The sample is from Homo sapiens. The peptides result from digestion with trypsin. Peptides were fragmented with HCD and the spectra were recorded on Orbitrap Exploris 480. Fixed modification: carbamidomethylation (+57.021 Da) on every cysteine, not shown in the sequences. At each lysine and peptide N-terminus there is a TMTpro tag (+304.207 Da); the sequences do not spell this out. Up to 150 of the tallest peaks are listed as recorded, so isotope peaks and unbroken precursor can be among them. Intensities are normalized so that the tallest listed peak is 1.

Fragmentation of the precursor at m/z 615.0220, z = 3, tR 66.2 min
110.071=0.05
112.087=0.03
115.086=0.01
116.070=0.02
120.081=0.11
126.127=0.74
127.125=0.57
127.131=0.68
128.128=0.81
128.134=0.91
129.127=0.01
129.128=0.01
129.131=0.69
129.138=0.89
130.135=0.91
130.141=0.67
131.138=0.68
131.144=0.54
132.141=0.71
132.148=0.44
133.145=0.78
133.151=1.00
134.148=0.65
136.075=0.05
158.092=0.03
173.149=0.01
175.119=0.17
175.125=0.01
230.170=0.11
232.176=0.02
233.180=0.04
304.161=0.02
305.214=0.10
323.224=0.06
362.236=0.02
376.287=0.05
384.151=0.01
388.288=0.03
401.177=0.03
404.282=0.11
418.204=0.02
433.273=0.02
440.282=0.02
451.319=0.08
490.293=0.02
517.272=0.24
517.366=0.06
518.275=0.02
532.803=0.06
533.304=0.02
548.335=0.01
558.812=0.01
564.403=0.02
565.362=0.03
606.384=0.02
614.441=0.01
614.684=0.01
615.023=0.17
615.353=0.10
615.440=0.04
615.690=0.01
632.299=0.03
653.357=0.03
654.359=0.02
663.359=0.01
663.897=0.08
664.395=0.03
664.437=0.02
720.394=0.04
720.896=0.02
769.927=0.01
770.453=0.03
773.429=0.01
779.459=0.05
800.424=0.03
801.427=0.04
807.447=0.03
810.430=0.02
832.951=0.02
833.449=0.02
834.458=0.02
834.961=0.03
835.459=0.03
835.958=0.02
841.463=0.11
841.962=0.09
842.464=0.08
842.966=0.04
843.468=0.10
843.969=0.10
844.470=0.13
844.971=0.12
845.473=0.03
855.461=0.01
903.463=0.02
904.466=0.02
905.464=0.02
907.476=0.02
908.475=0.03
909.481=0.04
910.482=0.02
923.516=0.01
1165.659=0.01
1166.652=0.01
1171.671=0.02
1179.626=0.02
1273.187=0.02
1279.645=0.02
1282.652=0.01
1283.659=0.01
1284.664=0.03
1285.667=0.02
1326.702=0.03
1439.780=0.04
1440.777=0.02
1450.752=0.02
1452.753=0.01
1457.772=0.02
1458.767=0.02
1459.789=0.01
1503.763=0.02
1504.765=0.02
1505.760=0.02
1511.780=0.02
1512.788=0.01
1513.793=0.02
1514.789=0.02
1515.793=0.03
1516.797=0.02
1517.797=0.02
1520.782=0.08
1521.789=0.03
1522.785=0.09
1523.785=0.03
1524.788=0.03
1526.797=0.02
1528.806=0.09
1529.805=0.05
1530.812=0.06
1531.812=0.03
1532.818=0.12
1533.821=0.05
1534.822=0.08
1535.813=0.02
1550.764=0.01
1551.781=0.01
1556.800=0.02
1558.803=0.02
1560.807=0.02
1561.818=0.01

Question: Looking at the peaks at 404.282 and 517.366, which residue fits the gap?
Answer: The distance between the peaks is 113.084, which fits the residue mass of leucine or isoleucine (L/I), 113.084.

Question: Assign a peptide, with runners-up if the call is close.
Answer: VLFDKDVNER, probability 0.99

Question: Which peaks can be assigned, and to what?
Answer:
m/z 112.087: immonium R-NH3
m/z 120.081: immonium F
m/z 126.127: reporter ion
m/z 127.125: reporter ion
m/z 127.131: reporter ion
m/z 128.128: reporter ion
m/z 128.134: reporter ion
m/z 129.127: reporter ion
m/z 129.128: reporter ion
m/z 129.131: reporter ion
m/z 129.138: reporter ion
m/z 130.135: reporter ion
m/z 130.141: reporter ion
m/z 131.138: reporter ion
m/z 131.144: reporter ion
m/z 132.141: reporter ion
m/z 132.148: reporter ion
m/z 133.145: reporter ion
m/z 133.151: reporter ion
m/z 134.148: reporter ion
m/z 158.092: y1-NH3
m/z 175.119: y1
m/z 304.161: y2
m/z 305.214: intact tag
m/z 376.287: a1
m/z 401.177: y3-NH3
m/z 404.282: b1
m/z 418.204: y3
m/z 517.272: y4
m/z 517.366: b2
m/z 518.275: y4 13C
m/z 532.803: y6++
m/z 533.304: y6++ 13C
m/z 606.384: b5++
m/z 615.023: precursor+++
m/z 615.353: precursor+++ 13C
m/z 615.690: precursor+++ 13C2
m/z 632.299: y5
m/z 663.359: DKD internal
m/z 663.897: b6++
m/z 664.395: b6++ 13C
m/z 664.437: b3
m/z 720.394: y9++
m/z 720.896: y9++ 13C
m/z 770.453: b8++
m/z 779.459: b4
m/z 810.430: FDKD internal
m/z 1179.626: y7
m/z 1326.702: y8
m/z 1439.780: y9
m/z 1440.777: y9 13C

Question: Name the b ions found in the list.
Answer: b1, b2, b3, b4, b5, b6 and b8.

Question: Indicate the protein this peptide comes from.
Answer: Signal transducer and activator of transcription 1-alpha/beta (STAT1, P42224), residues 362 to 371.

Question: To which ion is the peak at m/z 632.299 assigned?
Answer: For m/z 632.299, the assignment is y5: the last 5 residues (DVNER), charge 1+.

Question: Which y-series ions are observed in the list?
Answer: y1, y2, y3, y4, y5, y6, y7, y8 and y9.